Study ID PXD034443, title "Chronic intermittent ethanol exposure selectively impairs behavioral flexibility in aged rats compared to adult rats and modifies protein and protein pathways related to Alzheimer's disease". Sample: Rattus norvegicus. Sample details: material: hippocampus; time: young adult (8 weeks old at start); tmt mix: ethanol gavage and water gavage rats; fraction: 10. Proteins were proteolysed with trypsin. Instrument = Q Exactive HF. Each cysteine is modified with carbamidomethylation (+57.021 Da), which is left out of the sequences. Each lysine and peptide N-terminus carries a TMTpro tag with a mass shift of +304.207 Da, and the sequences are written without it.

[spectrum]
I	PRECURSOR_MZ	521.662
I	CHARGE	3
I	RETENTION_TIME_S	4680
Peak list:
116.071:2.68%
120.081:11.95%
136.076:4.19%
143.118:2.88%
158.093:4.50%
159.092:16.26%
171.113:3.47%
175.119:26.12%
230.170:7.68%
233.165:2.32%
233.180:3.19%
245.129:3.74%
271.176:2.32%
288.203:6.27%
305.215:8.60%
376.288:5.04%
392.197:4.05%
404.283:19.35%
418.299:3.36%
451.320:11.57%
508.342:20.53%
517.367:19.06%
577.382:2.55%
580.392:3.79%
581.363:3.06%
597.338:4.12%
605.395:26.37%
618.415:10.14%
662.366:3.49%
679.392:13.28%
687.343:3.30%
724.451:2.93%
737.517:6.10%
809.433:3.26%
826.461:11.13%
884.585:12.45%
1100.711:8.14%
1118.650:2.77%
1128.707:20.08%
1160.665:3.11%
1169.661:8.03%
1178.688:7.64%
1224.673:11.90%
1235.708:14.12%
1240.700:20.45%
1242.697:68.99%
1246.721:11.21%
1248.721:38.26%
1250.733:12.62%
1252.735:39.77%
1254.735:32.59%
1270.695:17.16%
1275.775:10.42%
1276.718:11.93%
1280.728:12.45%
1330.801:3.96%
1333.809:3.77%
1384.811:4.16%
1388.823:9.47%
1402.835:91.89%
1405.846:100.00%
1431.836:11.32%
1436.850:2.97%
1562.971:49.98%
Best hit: KFPFFLR [highly likely]
Mods: only the fixed ones; Calculated mass: 1561.9630 Da; Backbone bonds with an ion: 5 of 6; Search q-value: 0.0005; Order not fixed by the main ion series: P3-F4
Interpreted peaks:
1562.971,precursor
175.119,y1
1128.707,b4
679.392,y5
884.585,b2
120.081,immonium F
826.461,y6
1275.775,b5
305.215,cleaved tag
1100.711,a4
288.203,y2
737.517,b1
158.093,y1-NH3
662.366,y5-NH3
809.433,y6-NH3
271.176,y2-NH3